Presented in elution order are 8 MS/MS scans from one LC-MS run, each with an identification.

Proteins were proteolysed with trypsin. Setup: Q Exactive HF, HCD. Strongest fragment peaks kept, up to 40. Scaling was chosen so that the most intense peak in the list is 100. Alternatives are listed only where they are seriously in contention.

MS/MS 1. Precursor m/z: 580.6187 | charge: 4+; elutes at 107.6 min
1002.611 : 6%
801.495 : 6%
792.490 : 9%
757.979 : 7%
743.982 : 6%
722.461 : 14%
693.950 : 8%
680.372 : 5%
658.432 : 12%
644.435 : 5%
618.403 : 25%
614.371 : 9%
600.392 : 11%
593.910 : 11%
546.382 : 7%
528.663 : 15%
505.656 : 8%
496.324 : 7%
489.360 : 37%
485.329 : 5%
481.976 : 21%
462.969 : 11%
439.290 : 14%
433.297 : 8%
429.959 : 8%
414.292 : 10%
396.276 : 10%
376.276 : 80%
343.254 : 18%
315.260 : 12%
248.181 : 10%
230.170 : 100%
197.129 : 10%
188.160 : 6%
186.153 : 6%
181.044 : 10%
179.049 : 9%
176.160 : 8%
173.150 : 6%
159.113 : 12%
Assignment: [TMT6plex]-K[TMT6plex]K[TMT6plex]LEEAGASVELK[TMT6plex] selected as M+1 (firm)
Theoretical neutral mass: 2317.4392 Da
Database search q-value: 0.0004
Labelled peaks: 376.276 y1, 489.360 y2, 618.403 y3, 593.910 b4 2+, 396.276 b4 3+, 658.432 b5 2+, 439.290 b5 3+, 693.950 b6 2+, 462.969 b6 3+, 722.461 b7 2+, 481.976 b7 3+, 757.979 b8 2+, 505.656 b8 3+, 801.495 b9 2+, 600.392 y3-H2O, 792.490 b9-H2O 2+, 230.170 whole tag

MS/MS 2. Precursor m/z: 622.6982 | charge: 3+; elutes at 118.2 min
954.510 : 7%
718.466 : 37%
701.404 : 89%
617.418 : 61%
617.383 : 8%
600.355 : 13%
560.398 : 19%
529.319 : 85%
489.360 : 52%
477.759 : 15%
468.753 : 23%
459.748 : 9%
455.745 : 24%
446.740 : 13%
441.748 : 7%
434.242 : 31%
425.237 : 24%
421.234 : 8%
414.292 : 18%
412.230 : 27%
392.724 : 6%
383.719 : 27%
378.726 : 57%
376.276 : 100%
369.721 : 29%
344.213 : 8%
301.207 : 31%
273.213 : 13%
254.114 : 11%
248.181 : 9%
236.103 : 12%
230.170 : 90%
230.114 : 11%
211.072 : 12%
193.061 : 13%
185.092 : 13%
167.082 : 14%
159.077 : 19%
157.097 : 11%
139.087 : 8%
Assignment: [TMT6plex]-ALDAMTNSITGALK[TMT6plex] selected as M+2 (good)
Theoretical neutral mass: 1863.0541 Da
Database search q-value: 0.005
Labelled peaks: 376.276 y1, 489.360 y2, 560.398 y3, 617.418 y4, 718.466 y5, 301.207 b1, 414.292 b2, 529.319 b3, 600.355 b4, 273.213 a1, 159.077 internal TG, 230.114 internal TGA, 230.170 whole tag

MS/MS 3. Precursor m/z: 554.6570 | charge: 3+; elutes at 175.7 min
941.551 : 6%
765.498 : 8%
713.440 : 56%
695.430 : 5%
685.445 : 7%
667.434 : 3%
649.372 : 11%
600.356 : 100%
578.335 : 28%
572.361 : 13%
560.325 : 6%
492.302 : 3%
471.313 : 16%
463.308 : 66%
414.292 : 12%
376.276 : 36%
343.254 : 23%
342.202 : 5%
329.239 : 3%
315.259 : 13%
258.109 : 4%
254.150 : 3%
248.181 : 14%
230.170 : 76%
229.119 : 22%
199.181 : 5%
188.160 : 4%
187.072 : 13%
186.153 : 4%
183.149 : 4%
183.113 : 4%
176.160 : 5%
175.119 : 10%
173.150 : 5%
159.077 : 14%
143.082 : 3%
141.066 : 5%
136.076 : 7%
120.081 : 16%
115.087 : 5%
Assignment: [TMT6plex]-LAGEILDAADSK[TMT6plex] selected as M+1 (firm)
Theoretical neutral mass: 1659.9449 Da
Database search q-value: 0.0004
Labelled peaks: 376.276 y1, 463.308 y2, 578.335 y3, 649.372 y4, 343.254 b1, 414.292 b2, 471.313 b3, 600.356 b4, 713.440 b5, 941.551 b7, 560.325 y3-H2O, 695.430 b5-H2O, 315.259 a1, 572.361 a4, 685.445 a5, 115.087 internal AA-CO, 143.082 internal AA, 159.077 internal GE-CO, 187.072 internal GE, 229.119 internal LD, 258.109 internal AGE, 342.202 internal ILD, 230.170 whole tag

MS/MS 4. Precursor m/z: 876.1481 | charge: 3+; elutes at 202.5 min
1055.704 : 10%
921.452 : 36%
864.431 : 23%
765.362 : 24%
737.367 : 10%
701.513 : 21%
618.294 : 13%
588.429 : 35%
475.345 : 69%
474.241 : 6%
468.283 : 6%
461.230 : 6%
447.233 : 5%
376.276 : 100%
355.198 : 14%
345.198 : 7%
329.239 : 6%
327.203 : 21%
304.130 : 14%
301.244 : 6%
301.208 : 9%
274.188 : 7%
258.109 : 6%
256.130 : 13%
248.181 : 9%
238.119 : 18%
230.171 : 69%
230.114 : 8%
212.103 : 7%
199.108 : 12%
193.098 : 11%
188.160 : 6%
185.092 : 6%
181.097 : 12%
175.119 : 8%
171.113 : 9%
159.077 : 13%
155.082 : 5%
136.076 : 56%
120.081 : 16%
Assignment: [TMT6plex]-DESGFVGYTGAADAPTGVLLVK[TMT6plex] selected as M+1 (firm)
Theoretical neutral mass: 2624.4103 Da
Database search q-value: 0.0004
Labelled peaks: 376.276 y1, 475.345 y2, 588.429 y3, 701.513 y4, 1055.704 y8, 345.198 b1, 474.241 b2, 618.294 b4, 765.362 b5, 864.431 b6, 921.452 b7, 737.367 a5, 159.077 internal TG, 171.113 internal PT-CO, 181.097 internal PT-H2O, 199.108 internal PT, 212.103 internal TGA-H2O, 230.114 internal TGA, 238.119 internal PTG-H2O, 256.130 internal PTG, 258.109 internal AAD, 355.198 internal PTGV, 468.283 internal PTGVL, 120.081 Imm-F, 136.076 Imm-Y, 230.171 whole tag

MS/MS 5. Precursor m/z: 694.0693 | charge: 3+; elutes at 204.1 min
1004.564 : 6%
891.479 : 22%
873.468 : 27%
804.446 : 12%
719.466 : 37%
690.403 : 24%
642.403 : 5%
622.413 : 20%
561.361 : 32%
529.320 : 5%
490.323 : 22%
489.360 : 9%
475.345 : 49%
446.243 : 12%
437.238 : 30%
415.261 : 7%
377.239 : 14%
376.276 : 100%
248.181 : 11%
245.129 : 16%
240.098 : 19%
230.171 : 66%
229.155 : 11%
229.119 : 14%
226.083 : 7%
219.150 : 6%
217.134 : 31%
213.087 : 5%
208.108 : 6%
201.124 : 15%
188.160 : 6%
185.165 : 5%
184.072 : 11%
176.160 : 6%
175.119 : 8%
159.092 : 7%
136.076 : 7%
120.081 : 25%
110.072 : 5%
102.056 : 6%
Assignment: [TMT6plex]-FLAENSLVEQPFVK[TMT6plex] selected as M+1 (firm)
Theoretical neutral mass: 2078.1818 Da
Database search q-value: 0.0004
Labelled peaks: 376.276 y1, 475.345 y2, 622.413 y3, 719.466 y4, 377.239 b1, 490.323 b2, 561.361 b3, 690.403 b4, 804.446 b5, 891.479 b6, 1004.564 b7, 529.320 y7-H2O 2+, 873.468 b6-H2O, 201.124 internal SL, 217.134 internal PF-CO, 229.119 internal VE, 245.129 internal PF, 102.056 Imm-E, 120.081 Imm-F, 230.171 whole tag

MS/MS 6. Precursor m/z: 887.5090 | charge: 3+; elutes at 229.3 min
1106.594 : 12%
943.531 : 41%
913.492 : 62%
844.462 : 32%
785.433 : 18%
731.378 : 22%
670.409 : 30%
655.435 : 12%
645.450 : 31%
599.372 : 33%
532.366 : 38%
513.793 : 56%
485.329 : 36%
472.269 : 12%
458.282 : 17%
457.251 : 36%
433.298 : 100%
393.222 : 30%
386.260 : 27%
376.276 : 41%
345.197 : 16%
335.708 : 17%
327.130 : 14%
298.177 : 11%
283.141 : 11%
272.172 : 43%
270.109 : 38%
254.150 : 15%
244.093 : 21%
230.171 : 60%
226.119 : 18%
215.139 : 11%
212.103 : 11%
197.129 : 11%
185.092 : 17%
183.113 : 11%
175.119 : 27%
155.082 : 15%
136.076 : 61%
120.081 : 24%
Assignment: [TMT6plex]-LDESGIVYIGAEVGPGDILVGK[TMT6plex] selected as M+1 (good)
Theoretical neutral mass: 2658.4886 Da
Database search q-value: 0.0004
Labelled peaks: 376.276 y1, 433.298 y2, 532.366 y3, 645.450 y4, 458.282 b2, 731.378 b5, 844.462 b6, 943.531 b7, 1106.594 b8, 212.103 internal GPG, 254.150 internal VGP, 270.109 internal PGD, 327.130 internal GPGD, 136.076 Imm-Y, 230.171 whole tag

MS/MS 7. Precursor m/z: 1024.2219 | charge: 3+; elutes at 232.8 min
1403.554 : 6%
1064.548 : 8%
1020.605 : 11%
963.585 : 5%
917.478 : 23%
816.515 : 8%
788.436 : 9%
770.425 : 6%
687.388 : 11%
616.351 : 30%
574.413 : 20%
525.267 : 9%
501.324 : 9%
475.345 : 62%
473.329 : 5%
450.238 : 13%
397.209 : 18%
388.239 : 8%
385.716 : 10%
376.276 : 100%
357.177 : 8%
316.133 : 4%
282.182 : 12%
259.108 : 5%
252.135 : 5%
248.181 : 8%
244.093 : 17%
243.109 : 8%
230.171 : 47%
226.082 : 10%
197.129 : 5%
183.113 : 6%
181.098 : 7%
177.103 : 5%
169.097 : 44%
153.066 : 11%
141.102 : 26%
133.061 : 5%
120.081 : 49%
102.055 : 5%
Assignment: [TMT6plex]-GTIDATEFSM[Oxidation]PAIDQILGFNQVVK[TMT6plex] selected as M+2 (firm)
Theoretical neutral mass: 3067.6306 Da
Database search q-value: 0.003
Labelled peaks: 376.276 y1, 475.345 y2, 574.413 y3, 816.515 y5, 963.585 y6, 1020.605 y7, 388.239 b2, 501.324 b3, 616.351 b4, 687.388 b5, 788.436 b6, 917.478 b7, 1064.548 b8, 770.425 b6-H2O, 473.329 a3, 141.102 internal PA-CO, 169.097 internal PA, 243.109 internal NQ, 244.093 internal DQ, 282.182 internal PAI, 316.133 internal M[Oxidation]PA, 357.177 internal IDQ, 397.209 internal PAID, 525.267 internal PAIDQ, 102.055 Imm-E, 120.081 Imm-F, 230.171 whole tag

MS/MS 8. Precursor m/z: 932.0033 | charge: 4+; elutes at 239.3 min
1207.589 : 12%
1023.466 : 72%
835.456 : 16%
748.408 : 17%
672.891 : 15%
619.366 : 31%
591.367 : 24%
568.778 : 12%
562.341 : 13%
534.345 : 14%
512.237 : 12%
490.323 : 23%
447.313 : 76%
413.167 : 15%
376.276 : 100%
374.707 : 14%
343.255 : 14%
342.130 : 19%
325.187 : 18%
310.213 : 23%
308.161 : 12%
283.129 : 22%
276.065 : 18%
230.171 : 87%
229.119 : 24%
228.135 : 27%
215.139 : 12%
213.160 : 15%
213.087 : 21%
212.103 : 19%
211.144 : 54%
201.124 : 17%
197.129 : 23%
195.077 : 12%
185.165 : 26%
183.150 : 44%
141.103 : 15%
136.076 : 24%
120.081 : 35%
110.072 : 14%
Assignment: [TMT6plex]-LFEEC[Carbamidomethyl]DLALVEINPLVITPAGDLHC[Carbamidomethyl]LDAK[TMT6plex] selected as M+1 (good)
Theoretical neutral mass: 3722.9669 Da
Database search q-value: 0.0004
Labelled peaks: 376.276 y1, 447.313 y2, 562.341 y3, 835.456 y5, 343.255 b1, 490.323 b2, 619.366 b3, 748.408 b4, 1023.466 b6, 1207.589 b8, 591.367 a3, 183.150 internal PL-CO, 185.165 internal LV-CO, 197.129 internal IT-H2O, 201.124 internal DL-CO, 211.144 internal PL, 212.103 internal NP, 213.160 internal LV, 215.139 internal IT, 228.135 internal IN, 229.119 internal DL, 276.065 internal C[Carbamidomethyl]D, 310.213 internal PLV, 325.187 internal INP, 110.072 Imm-H, 120.081 Imm-F, 230.171 whole tag